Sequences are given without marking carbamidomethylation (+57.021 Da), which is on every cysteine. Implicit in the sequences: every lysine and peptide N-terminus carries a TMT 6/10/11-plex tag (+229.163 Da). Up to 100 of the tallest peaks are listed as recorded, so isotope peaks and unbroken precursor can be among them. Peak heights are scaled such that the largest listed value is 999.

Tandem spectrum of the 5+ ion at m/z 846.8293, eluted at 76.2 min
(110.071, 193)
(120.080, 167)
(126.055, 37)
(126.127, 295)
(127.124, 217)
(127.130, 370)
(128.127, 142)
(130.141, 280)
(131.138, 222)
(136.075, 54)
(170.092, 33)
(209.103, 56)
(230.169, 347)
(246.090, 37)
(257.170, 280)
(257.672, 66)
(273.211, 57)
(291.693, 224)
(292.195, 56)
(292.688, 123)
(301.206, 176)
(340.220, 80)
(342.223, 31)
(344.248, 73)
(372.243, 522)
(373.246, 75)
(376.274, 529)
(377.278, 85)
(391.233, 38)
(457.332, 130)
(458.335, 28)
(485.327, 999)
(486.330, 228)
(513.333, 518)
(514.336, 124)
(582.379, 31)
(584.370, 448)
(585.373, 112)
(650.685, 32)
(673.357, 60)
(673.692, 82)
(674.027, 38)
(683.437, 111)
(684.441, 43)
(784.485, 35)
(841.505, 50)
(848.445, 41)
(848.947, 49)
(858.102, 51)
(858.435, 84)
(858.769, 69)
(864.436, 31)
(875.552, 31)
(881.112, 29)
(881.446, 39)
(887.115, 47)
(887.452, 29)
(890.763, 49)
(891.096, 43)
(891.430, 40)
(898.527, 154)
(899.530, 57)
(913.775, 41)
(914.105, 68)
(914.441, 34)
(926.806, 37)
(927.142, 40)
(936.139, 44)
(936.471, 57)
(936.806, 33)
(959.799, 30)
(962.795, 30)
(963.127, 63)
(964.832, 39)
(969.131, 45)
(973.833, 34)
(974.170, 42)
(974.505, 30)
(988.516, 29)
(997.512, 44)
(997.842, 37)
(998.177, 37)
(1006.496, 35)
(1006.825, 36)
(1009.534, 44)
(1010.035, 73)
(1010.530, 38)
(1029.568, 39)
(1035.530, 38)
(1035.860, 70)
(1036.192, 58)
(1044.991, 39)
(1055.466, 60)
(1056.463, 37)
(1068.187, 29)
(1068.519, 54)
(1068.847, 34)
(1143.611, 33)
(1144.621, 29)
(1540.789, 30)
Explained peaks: imm H at 110.07, imm F at 120.08, reporter ion at 126.13, reporter ion at 127.12, reporter ion at 127.13, reporter ion at 128.13, reporter ion at 130.14, reporter ion at 131.14, imm Y at 136.08, int(AH) at 209.10, cleaved tag at 230.17, int(NM) at 246.09, y2²⁺ at 257.17, y2²⁺ M+1 at 257.67, a1 at 273.21, y3²⁺ at 292.69, b1 at 301.21, y4²⁺ at 342.22, a2 at 344.25, b2 at 372.24, b2 M+1 at 373.25, y1 at 376.27, y1 M+1 at 377.28, int(PPPV) at 391.23, a3 at 457.33, a3 M+1 at 458.34, b3 at 485.33, b3 M+1 at 486.33, y2 at 513.33, y2 M+1 at 514.34, b4 at 582.38, y3 at 584.37, y3 M+1 at 585.37, y4 at 683.44, y4 M+1 at 684.44, y5 at 784.49, y6 at 841.51, b13²⁺ at 848.45, b13²⁺ M+1 at 848.95, b7 at 875.55, y7 at 898.53, y7 M+1 at 899.53, y8 at 1029.57, y9 at 1143.61, y9 M+1 at 1144.62
Proposed peptide: AAIPPPVYEEQDRPRS[Phospho]PTGPSNSFLANMGGTVAHK
Match probability: 85%
Other contenders: none in contention
Mods: phosphorylation on S16
Molecular formula: C177[13C]8H292N49[15N]2O58PS
Calculated monoisotopic mass: 4229.1135 Da
Precursor mass error: -0.8 ppm
Matched intensity: 75%
Species: Homo sapiens
Measured neutral mass: 4229.110 Da

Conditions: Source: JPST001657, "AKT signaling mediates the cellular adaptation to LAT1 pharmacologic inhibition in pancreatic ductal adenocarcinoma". Material from Homo sapiens was analysed. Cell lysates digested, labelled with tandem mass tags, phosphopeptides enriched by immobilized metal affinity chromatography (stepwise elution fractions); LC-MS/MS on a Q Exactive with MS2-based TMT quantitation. Digestion enzyme: trypsin. Acquisition was done on Q Exactive.